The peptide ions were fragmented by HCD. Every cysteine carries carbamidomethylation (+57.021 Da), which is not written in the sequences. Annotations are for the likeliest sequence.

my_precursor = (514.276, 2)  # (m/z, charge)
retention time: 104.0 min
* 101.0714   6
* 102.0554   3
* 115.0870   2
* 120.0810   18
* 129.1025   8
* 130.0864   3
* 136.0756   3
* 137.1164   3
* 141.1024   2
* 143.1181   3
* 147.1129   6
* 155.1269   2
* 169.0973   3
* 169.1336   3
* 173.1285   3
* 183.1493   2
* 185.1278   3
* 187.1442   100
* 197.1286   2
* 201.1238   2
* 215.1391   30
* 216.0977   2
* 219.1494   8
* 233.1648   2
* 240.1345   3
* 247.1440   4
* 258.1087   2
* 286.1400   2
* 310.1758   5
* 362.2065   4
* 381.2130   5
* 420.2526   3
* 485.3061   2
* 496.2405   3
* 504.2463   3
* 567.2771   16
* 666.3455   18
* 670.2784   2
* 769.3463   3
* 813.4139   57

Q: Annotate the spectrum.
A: 147.1129 -> y1 +K | 310.1758 -> y2 +Y | 381.2130 -> y3 +A | 496.2405 -> y4 +D | 567.2771 -> y5 +A | 666.3455 -> y6 +V | 813.4139 -> y7 +F | 215.1391 -> b2 +TL | 362.2065 -> b3 +F | 129.1025 -> y1-H2O | 130.0864 -> y1-NH3 | 197.1286 -> b2-H2O | 187.1442 -> a2 | 219.1494 -> internal-FV-CO | 247.1440 -> internal-FV | 258.1087 -> internal-ADA | 286.1400 -> internal-VAD | 120.0810 -> Imm-F | 136.0756 -> Imm-Y

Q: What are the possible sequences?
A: TLFVADAYK, probability 99%

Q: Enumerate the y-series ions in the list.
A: y1, y2, y3, y4, y5, y6 and y7.

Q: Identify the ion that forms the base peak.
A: m/z 187.1442 is due to a2, that is, the first 2 residues (TL), charge 1+, minus CO.